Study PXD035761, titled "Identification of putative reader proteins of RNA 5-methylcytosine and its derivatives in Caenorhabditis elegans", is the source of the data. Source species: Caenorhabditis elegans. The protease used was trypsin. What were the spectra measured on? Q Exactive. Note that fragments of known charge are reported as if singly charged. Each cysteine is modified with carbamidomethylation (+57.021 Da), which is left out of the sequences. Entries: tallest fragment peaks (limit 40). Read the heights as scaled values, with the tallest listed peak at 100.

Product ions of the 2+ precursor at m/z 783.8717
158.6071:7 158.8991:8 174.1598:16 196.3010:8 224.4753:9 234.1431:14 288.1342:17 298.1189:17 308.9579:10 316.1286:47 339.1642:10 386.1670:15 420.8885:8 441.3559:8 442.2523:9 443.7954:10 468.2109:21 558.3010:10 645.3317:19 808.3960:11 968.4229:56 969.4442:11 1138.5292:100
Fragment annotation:
  288.1342 a2
  298.1189 b2-H2O
  316.1286 b2
  558.3010 y5
  645.3317 y6
  808.3960 y7
  968.4229 y8
  1138.5292 y10
Candidate sequences:
#1 EWIGLCYSPTGQR (0.99)
Theoretical neutral mass: 1565.7297 Da; Mass error: -0.5 ppm; Bond coverage: 6 of 12; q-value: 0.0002; Organism: Caenorhabditis elegans; Observed mass: 1565.729 Da; Residues whose order the peaks leave open: E1-W2, G4-L5, P9-R13